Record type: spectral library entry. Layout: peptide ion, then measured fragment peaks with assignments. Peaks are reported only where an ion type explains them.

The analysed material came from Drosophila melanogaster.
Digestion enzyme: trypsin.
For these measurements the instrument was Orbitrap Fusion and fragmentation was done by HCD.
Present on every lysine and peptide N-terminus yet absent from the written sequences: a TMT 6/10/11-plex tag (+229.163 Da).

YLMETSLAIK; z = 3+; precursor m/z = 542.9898
157.133 82 LA-CO internal
173.128 64 SL-CO internal
185.128 30 LA internal
201.123 31 SL internal
230.170 231 whole tag
365.238 45 a1
376.275 999 y1
393.233 191 b1
478.322 44 a2
489.359 929 y2
506.317 588 b2
560.396 921 y3
609.362 44 a3
637.357 680 b3
673.480 126 y4
738.405 87 a4
760.512 65 y5
766.400 519 b4
839.453 44 a5
849.437 220 b5-H2O
867.448 209 b5
926.485 71 a6
936.469 509 b6-H2O
954.479 314 b6
1049.553 39 b7-H2O
1067.563 31 b7
1138.601 28 b8
How sure: near certain

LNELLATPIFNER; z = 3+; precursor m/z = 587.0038
120.081 42 imm(F)
173.092 35 AT internal
175.119 153 y1
183.149 234 PI-CO internal
211.144 115 PI internal
230.170 113 whole tag
244.092 37 NE internal
287.134 36 y2-NH3
315.259 40 a1
343.254 113 b1
388.208 67 y6(2+)
401.177 63 y3-NH3
418.204 58 y3
457.296 229 b2
548.245 52 y4-NH3
558.344 252 a3
565.272 406 y4
671.428 147 a4
678.356 217 y5
699.423 999 b4
758.380 50 y6-NH3
775.409 760 y6
784.512 38 a5
812.507 360 b5
876.456 106 y7
883.544 140 b6
884.547 148 b6 iso1
929.483 77 y8-H2O
947.493 129 y8
948.496 140 y8 iso1
How sure: near certain

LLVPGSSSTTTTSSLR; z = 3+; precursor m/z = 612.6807
155.082 88 PG internal
175.119 103 y1
224.103 77 PGS-H2O internal
230.170 156 whole tag
242.113 72 PGS internal
315.259 53 a1
343.254 209 b1
375.235 42 y3
428.343 49 a2
456.338 577 b2
462.267 107 y4
527.412 88 a3
555.407 999 b3
563.315 181 y5
664.362 230 y6
709.481 141 b5
765.410 222 y7
778.502 44 b6-H2O
796.513 66 b6
866.458 119 y8
953.490 73 y9
1040.521 33 y10
How sure: near certain

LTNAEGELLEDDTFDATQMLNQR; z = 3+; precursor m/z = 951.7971
120.081 95 imm(F)
175.119 172 y1
187.071 106 EG internal
217.082 49 DT internal
230.170 241 whole tag
243.133 61 EL internal
286.150 52 y2-NH3
303.177 107 y2
343.253 109 b1
400.193 76 y3-NH3
417.220 270 y3
444.301 89 b2
530.304 142 y4
558.344 157 b3
601.387 51 a4
629.381 221 b4
661.344 181 y5
730.428 48 a5
758.424 352 b5
772.376 46 y6-NH3
789.403 134 y6
815.445 259 b6
890.451 144 y7
916.493 186 a7
944.488 999 b7
961.487 254 y8
1029.577 68 a8
1057.571 434 b8
1076.513 235 y9
1170.655 134 b9
1223.581 113 y10
1299.699 59 b10
1324.630 71 y11
1554.685 49 y13
1555.684 52 y13 iso1
How sure: near certain